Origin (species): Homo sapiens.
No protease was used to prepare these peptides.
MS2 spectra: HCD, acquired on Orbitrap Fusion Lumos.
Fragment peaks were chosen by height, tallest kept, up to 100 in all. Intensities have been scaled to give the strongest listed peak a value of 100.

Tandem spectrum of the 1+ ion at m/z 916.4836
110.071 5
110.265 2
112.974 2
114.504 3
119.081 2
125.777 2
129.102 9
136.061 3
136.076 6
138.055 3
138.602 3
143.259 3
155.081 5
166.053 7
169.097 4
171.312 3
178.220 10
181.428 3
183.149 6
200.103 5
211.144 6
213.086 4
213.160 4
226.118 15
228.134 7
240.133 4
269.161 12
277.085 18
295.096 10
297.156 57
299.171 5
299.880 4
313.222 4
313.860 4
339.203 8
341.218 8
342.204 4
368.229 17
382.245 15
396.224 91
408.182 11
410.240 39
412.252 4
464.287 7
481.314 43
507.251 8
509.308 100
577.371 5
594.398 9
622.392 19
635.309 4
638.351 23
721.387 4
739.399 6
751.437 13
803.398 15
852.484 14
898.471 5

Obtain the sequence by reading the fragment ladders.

Given a precursor m/z of 916.4836 and a charge of 1+, the neutral mass equals 915.476 Da.

y-ion ladder, read starting at the C-terminus, from H2O plus a proton (19.018):
y1 166.053: +147.035 = M(+15.99)
y2 295.096: +129.043 = E
y3 408.182: +113.086 = L/I
y4 507.251: +99.069 = V
y ion 635.309: +128.058 = possibly Q, or A + G
y ion 803.398: +168.089 = possibly A + P
Step from the final y ion to the whole peptide (MH+): 113.09 = L/I

b ladder (N-terminus first), start = proton (1.007):
b2 211.144: +210.137 = possibly L/I + P
b ion 339.203: +128.059 = possibly Q, or A + G
b ion 410.240: +71.037 = A
b ion 509.308: +99.068 = V
b ion 622.392: +113.084 = L/I
b ion 751.437: +129.045 = E
Difference between MH+ less water and the last b ion: 147.04 = M(+15.99)

Between the cleavages of b 211.144 and y 803.398, by the precursor mass: 97.05 = P
Between the cleavages of b 211.144 and y 635.309, by the precursor mass: 71.04 = A
Between the cleavages of b 339.203 and y 635.309, by the precursor mass: 57.02 = G

Calculated mass 915.474 Da; matched peptide IPAGAVLEM[Oxidation]. The ladders do not distinguish L from I.

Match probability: 0.99
Peak labels:
509.308: b(6)
396.224: internal PAGAV
297.156: internal PAGA
481.314: a(6)
410.240: b(5)
622.392: b(7)
277.085: y(2)-H2O
226.118: internal PAG
382.245: a(5)
803.398: y(8)
852.484: p-CH4SO
751.437: b(8)
408.182: y(3)
295.096: y(2)
594.398: a(7)
339.203: b(4)
341.218: internal GAVL
507.251: y(4)
166.053: y(1)
228.134: internal GAV
211.144: b(2)
183.149: a(2)
739.399: y(8)-CH4SO
299.171: internal AGAV
200.103: internal AGA
898.471: p-H2O
342.204: internal VLE
635.309: y(6)